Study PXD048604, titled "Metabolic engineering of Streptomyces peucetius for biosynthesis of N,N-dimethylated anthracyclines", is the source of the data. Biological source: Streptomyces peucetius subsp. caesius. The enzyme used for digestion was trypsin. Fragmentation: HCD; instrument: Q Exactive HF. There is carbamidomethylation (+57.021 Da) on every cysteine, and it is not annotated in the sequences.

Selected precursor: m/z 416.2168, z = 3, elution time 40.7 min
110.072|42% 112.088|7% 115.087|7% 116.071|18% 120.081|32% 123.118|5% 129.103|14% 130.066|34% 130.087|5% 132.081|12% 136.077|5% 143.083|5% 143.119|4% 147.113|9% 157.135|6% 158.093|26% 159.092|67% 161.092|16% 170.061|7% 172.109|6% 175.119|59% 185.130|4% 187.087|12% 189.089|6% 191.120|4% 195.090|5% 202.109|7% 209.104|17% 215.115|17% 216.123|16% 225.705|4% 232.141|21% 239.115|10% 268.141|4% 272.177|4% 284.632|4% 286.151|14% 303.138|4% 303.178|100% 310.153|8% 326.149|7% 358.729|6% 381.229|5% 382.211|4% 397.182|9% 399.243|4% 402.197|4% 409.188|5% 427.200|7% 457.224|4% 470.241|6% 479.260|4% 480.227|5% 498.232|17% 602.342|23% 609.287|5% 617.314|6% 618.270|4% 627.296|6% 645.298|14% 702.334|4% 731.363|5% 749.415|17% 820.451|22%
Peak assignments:
  175.119 y1 +R
  232.141 y2 +G
  303.178 y3 +A
  602.342 y5 +WL
  749.415 y6 +F
  820.451 y7 +A
  479.260 y8++ +H
  189.089 b2 +TS
  427.200 b4 +TH
  498.232 b5 +A
  645.298 b6 +F
  158.093 y1-NH3
  215.115 y2-NH3
  286.151 y3-NH3
  399.243 y4-NH3
  409.188 b4-H2O
  480.227 b5-H2O
  627.296 b6-H2O
  161.092 a2
  157.135 internal LA-CO
  185.130 internal LA
  209.104 internal HA
  239.115 internal TH
  310.153 internal THA
  326.149 internal STH
  397.182 internal STHA
  457.224 internal THAF
  110.072 imm(H)
  112.088 imm(R-NH3)
  120.081 imm(F)
  159.092 imm(W)
Proposed peptide: TSTHAFWLAGR
Conf.: near certain, 99%
Theoretical neutral mass: 1245.6255 Da
Share of listed intensity explained: 71%
Bond coverage: 8 of 10
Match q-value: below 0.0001
Residues the ladder does not order: T1-S2, W7-L8